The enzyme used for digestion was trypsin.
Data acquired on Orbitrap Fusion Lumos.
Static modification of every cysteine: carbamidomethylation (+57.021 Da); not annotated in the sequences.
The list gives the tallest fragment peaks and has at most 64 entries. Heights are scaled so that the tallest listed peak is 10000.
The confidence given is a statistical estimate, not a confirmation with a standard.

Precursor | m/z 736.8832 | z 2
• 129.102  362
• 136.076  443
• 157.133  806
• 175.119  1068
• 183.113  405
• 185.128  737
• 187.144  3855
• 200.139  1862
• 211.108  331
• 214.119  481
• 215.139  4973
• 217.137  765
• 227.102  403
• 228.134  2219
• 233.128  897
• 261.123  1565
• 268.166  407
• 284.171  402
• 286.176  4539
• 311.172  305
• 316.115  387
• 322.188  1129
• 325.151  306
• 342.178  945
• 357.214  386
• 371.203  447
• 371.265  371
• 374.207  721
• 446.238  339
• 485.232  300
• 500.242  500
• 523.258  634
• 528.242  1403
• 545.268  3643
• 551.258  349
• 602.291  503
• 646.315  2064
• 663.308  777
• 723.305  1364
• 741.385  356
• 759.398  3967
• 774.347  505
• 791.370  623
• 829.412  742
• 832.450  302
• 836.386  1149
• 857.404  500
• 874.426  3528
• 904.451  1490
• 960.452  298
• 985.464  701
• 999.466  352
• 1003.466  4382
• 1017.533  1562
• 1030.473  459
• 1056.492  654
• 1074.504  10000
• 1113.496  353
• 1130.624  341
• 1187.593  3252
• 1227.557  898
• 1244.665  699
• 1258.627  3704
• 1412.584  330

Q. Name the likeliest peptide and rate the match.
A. TLAIAEDLTPSGER
Est. probability: 99%

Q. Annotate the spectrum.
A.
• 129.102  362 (?)
• 136.076  443 (?)
• 157.133  806 (internal LA-CO)
• 175.119  1068 (y1)
• 183.113  405 (?)
• 185.128  737 (internal LA)
• 187.144  3855 (a2)
• 200.139  1862 (?)
• 211.108  331 (?)
• 214.119  481 (?)
• 215.139  4973 (b2)
• 217.137  765 (?)
• 227.102  403 (?)
• 228.134  2219 (?)
• 233.128  897 (?)
• 261.123  1565 (?)
• 268.166  407 (b3-H2O)
• 284.171  402 (?)
• 286.176  4539 (b3)
• 311.172  305 (?)
• 316.115  387 (internal AED)
• 322.188  1129 (?)
• 325.151  306 (?)
• 342.178  945 (?)
• 357.214  386 (?)
• 371.203  447 (?)
• 371.265  371 (?)
• 374.207  721 (?)
• 446.238  339 (?)
• 485.232  300 (?)
• 500.242  500 (?)
• 523.258  634 (?)
• 528.242  1403 (y5-NH3)
• 545.268  3643 (y5)
• 551.258  349 (?)
• 602.291  503 (?)
• 646.315  2064 (y6)
• 663.308  777 (?)
• 723.305  1364 (?)
• 741.385  356 (y7-H2O)
• 759.398  3967 (y7)
• 774.347  505 (?)
• 791.370  623 (?)
• 829.412  742 (?)
• 832.450  302 (?)
• 836.386  1149 (?)
• 857.404  500 (y8-NH3)
• 874.426  3528 (y8)
• 904.451  1490 (?)
• 960.452  298 (?)
• 985.464  701 (y9-H2O)
• 999.466  352 (?)
• 1003.466  4382 (y9)
• 1017.533  1562 (?)
• 1030.473  459 (?)
• 1056.492  654 (y10-H2O)
• 1074.504  10000 (y10)
• 1113.496  353 (?)
• 1130.624  341 (?)
• 1187.593  3252 (y11)
• 1227.557  898 (?)
• 1244.665  699 (?)
• 1258.627  3704 (y12)
• 1412.584  330 (?)
Further peaks fit a co-eluting peptide: NLNILLQYESHK [z=2] - b2 (228.134), y2 (284.171), b3 (342.178), y3 (371.203), y4 (500.242), y5 (663.308), y6 (791.370), y7 (904.451), y8 (1017.533), y9 (1130.624), y10 (1244.665)